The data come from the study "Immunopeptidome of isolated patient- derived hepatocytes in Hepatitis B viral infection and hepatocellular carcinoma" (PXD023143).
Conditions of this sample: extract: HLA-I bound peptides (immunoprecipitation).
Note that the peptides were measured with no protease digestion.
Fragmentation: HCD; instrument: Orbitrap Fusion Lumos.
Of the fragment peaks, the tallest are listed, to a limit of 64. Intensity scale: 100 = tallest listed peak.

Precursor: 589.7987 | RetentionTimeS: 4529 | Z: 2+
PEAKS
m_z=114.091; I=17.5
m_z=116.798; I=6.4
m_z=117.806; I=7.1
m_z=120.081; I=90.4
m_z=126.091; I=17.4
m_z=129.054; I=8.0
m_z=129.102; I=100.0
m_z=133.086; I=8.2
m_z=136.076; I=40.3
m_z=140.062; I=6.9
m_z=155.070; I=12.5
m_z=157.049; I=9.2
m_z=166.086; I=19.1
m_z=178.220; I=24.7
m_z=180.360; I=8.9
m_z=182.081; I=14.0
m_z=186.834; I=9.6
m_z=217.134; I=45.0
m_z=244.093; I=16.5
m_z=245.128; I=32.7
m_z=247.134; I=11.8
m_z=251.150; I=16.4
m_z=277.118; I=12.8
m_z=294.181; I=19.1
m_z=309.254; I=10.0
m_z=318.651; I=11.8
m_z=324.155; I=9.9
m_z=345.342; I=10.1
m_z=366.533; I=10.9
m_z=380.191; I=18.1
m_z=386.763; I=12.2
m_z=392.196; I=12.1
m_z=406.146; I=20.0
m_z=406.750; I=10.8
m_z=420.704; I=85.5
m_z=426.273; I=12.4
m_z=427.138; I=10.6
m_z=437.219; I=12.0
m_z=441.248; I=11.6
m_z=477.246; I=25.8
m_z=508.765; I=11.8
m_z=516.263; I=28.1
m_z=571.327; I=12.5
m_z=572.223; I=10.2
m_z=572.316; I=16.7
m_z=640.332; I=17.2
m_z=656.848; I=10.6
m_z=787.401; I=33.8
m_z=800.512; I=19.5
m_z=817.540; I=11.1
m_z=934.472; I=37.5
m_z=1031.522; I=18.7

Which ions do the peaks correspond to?
182.081 (y1 +Y), 640.332 (y5), 787.401 (y6 +F), 934.472 (y7 +F), 1031.522 (y8 +P), 516.263 (y8^2+), 245.128 (b2 +FP), 392.196 (b3 +F), 217.134 (a2), 120.081 (imm. F), 136.076 (imm. Y)

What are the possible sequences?
* FPFFTQTKY (confidence 0.99)

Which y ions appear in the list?
y1, y5, y6, y7 and y8.

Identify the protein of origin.
Cadherin-5 (CDH5, P33151), residues 255 to 263.